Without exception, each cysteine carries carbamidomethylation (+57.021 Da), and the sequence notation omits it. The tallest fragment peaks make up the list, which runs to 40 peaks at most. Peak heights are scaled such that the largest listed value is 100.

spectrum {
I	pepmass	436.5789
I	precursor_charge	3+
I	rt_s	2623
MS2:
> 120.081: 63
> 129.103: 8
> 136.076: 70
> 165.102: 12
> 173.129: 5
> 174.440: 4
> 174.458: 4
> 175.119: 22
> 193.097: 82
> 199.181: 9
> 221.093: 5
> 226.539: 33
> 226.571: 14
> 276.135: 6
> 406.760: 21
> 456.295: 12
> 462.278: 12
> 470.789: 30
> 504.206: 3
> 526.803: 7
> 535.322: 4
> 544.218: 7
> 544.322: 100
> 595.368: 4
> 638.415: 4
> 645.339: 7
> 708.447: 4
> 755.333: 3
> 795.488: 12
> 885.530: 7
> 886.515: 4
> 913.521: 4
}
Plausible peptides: {"GYFQSIRPAIR": 0.99}
Chemical formula: C60H94N18O15; Calculated monoisotopic mass: 1306.7146 Da; Error: +0.2 ppm; Cleavages seen: 5 of 10; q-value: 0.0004; Neutral mass: 1306.715 Da; Order taken from the database: G1-Y2, S5-R7, P8-I10
Ions assigned:
y1 175.119
y4 456.295
y7(2+) 406.760
y8(2+) 470.789
y9(2+) 544.322
b2 221.093
y5-NH3 595.368
y6-NH3 708.447
y7-NH3 795.488
y8-NH3(2+) 462.278
y9-H2O(2+) 535.322
a2 193.097
internal FQ 276.135
Imm-F 120.081
Imm-Y 136.076

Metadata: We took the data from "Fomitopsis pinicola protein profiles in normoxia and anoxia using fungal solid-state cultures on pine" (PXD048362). Origin (species): Fomitopsis pinicola. Digested with trypsin. Tandem mass spectra were obtained on Orbitrap Exploris 480.